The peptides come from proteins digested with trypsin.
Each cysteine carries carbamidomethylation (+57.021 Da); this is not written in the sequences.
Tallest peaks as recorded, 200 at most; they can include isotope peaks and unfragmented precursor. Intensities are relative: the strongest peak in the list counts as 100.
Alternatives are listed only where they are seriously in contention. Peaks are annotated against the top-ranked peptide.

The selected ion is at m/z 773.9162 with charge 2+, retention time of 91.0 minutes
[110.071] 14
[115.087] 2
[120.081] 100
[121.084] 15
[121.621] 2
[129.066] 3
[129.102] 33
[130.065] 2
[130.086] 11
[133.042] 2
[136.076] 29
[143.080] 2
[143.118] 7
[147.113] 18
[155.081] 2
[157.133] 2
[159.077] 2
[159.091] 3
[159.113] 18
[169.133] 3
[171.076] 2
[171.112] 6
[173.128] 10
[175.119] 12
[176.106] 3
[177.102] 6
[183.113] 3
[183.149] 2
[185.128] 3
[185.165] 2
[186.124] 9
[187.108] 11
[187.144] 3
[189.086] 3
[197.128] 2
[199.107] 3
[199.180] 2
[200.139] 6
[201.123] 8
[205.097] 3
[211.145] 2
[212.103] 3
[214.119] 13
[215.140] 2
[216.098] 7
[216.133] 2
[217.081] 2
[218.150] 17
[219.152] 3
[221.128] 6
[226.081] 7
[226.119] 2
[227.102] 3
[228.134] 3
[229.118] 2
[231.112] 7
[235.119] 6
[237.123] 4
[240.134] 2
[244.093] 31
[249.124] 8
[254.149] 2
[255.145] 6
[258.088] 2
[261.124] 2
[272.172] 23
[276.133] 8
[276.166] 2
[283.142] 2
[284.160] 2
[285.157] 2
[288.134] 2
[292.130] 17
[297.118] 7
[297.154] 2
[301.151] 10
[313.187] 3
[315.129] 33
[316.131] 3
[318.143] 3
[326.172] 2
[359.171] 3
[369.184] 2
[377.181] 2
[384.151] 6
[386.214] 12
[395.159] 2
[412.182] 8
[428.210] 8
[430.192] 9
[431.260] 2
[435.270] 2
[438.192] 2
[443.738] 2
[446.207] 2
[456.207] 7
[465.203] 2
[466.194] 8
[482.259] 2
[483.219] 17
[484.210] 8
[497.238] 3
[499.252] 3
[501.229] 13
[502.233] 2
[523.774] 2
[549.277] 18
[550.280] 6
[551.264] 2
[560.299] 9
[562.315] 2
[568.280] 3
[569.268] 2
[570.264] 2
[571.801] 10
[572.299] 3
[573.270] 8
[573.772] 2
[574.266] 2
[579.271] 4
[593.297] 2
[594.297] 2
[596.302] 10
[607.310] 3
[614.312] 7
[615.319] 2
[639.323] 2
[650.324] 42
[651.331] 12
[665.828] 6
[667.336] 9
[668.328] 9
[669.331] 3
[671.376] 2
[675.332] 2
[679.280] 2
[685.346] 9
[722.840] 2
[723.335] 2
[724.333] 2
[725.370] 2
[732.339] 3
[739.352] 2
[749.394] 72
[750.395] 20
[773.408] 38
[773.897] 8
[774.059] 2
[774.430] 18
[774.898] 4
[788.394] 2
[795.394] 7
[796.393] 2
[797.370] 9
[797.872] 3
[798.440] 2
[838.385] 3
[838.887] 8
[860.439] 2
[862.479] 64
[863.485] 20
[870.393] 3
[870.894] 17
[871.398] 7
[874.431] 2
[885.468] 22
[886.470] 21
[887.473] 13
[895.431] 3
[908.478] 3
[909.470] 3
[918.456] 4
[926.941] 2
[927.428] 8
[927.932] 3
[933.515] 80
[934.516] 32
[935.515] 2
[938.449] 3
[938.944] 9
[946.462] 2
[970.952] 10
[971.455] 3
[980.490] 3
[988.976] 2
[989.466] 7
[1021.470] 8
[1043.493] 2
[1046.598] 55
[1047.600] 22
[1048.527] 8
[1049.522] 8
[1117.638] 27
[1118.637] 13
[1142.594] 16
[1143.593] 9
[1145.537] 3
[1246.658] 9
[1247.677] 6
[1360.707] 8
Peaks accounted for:
933.515,y8
749.394,y6
862.479,y7
1046.598,y9
650.324,y5
315.129,internal-NEA
934.516,y8 iso1
244.093,internal-NE
136.076,imm(Y)
1117.638,y10
272.172,y2
1047.600,y9 iso1
750.395,y6 iso1
863.485,y7 iso1
159.113,a2
549.277,y4
483.219,b5-H2O
501.229,b5
214.119,internal-VN
1118.637,y10 iso1
175.119,y1
651.331,y5 iso1
386.214,y3
187.108,b2
301.151,b3
173.128,internal-VT-CO
596.302,b6-H2O
685.346,b7
186.124,internal-VN-CO
668.328,b7-NH3
430.192,b4
667.336,b7-H2O
201.123,internal-VT
412.182,b4-H2O
484.210,b5-NH3
1360.707,y12
226.081,internal-NE-H2O
297.118,internal-NEA-H2O
216.098,internal-NE-CO
614.312,b6
255.145,y2-NH3
550.280,y4 iso1
185.128,internal-AL
669.331,b7-NH3 iso1
316.131,internal-NEA iso1
183.113,internal-VT-H2O
212.103,internal-NP
798.440,b8
283.142,b3-H2O
935.515,y8 iso2
502.233,b5 iso1
369.184,y3-NH3
157.133,internal-AL-CO
615.319,b6 iso1
Top hit: SVNEALAIVTYNPR, firm
Theoretical neutral mass: 1545.8151 Da
Bond coverage: 12 of 13
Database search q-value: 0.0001
Order taken from the database: S1-V2
Likely interfering peptide: AGFTSIM[Oxidation]FDGSHYPIDENVAK, charge 3, m/z 772.36; its peaks: b2 129.066, y1 147.113, y2 218.150, b3 276.133, b4 377.181, y4 431.260, y6 675.332, b7 724.333, b8 871.398, y8 885.468, y9 1048.527